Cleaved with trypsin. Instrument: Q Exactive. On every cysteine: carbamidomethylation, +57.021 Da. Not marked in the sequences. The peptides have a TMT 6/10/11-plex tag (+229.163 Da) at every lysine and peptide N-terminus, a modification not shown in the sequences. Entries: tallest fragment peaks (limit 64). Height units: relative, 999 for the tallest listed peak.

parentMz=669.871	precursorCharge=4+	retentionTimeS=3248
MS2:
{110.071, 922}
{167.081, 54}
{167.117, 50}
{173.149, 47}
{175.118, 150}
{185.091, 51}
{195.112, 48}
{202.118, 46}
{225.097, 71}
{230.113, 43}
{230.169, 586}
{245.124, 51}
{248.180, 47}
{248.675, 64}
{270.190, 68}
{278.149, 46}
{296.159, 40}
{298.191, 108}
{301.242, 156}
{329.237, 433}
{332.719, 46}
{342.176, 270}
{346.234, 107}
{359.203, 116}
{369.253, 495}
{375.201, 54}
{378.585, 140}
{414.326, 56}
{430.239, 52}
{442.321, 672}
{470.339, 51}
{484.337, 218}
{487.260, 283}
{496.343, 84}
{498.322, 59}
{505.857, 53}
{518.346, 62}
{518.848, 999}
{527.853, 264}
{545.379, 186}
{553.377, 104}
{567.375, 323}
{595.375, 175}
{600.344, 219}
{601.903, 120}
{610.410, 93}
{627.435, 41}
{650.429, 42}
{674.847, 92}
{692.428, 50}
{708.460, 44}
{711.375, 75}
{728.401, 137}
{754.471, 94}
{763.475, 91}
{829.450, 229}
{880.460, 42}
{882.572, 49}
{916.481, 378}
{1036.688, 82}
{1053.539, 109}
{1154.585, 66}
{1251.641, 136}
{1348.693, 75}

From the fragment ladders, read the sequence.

Taking the precursor at m/z 669.871 with its charge of 4+, we get a neutral mass of 2675.455 Da.

The y-ion series, read from the C-terminus, with a start of 19.018 (water plus a proton):
y1 175.118: +156.100 = R
y3 359.203: +184.085 = possibly P + S (order not shown)
y4 430.239: +71.036 = A
y5 487.260: +57.021 = G
y6 600.344: +113.084 = L/I
y7 728.401: +128.057 = Q
y8 829.450: +101.049 = T
y9 916.481: +87.031 = S
y10 1053.539: +137.058 = H
y11 1154.585: +101.046 = T
y12 1251.641: +97.056 = P
y13 1348.693: +97.052 = P
MH+ minus the last y ion: 1327.77 = a gap, not read here

b ladder (N-terminus first), start = proton (1.007):
b1 329.237: +328.230 = V with the terminal +229.16
b2 442.321: +113.084 = L/I
b4 610.410: +168.089 = possibly A + P (order not shown)

b 610.410 plus y 1348.693 differs from the neutral mass plus two protons by 718.37 = a gap, not read here

So far the sequence reads VL(168.089 Da)(718.37 Da)PPTHSTQLGA(184.085 Da)R, with masses in place of the unread parts. Leu and Ile weigh the same, so both are written L.

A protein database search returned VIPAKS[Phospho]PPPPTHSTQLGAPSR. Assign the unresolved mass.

168.089 = PA (calculated 168.090)
718.37 = K[TMT6plex]S[Phospho]PP (calculated 718.362)
184.085 = PS (calculated 184.085)
Its calculated mass is 2675.457 Da, and the precursor gives 2675.455.

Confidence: 0.99
Fragment ions: 110.071 imm(H), 167.081 internal PS-H2O, 167.117 internal PP-CO, 175.118 y1, 185.091 internal PS, 195.112 internal PP, 202.118 internal TQ-CO, 225.097 internal HS, 230.113 internal TQ, 230.169 whole tag, 245.124 y2-NH3, 278.149 internal PPT-H2O, 296.159 internal PPT, 301.242 a1, 329.237 b1, 342.176 y3-NH3, 359.203 y3, 414.326 a2, 430.239 y4, 442.321 b2, 484.337 b5++, 487.260 y5, 518.848 b6-H3PO4++, 567.375 b7-H3PO4++, 600.344 y6, 610.410 b4, 674.847 y13++, 711.375 y7-NH3, 728.401 y7, 763.475 b11-H3PO4++, 829.450 y8, 916.481 y9, 1036.688 b6-H3PO4, 1053.539 y10, 1154.585 y11, 1251.641 y12, 1348.693 y13